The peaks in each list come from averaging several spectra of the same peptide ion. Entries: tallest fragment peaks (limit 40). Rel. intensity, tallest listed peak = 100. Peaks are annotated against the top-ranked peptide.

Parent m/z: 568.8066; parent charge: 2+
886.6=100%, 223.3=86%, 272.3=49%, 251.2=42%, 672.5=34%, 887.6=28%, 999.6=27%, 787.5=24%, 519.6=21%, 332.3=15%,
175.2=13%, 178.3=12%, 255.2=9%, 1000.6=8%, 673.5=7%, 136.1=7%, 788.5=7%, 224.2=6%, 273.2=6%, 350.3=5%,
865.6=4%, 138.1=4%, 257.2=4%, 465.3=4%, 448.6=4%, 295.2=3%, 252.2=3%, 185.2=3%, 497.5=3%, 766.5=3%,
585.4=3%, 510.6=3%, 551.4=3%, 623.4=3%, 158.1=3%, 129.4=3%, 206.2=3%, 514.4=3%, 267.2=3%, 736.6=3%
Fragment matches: [(886.6, "y8"), (223.3, "a2"), (272.3, "y2"), (251.2, "b2"), (672.5, "y6"), (887.6, "y8 M+1"), (999.6, "y9"), (787.5, "y7"), (332.3, "b3-H2O"), (175.2, "y1"), (255.2, "y2-NH3"), (1000.6, "y9 M+1"), (673.5, "y6 M+1"), (788.5, "y7 M+1"), (350.3, "b3"), (865.6, "b8"), (465.3, "b4"), (585.4, "y5"), (623.4, "b6"), (158.1, "y1-NH3"), (514.4, "y4"), (736.6, "b7")]
Candidates:
#1 HIVDSALEPR (confidence 0.99)
Molecular formula: C49H81N15O16
Share of listed intensity explained: 83%
Stretches of unproven order: none

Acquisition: Source species: Zea mays. Fragmentation technique: HCD. Fragment m/z values are accurate only to about 0.5.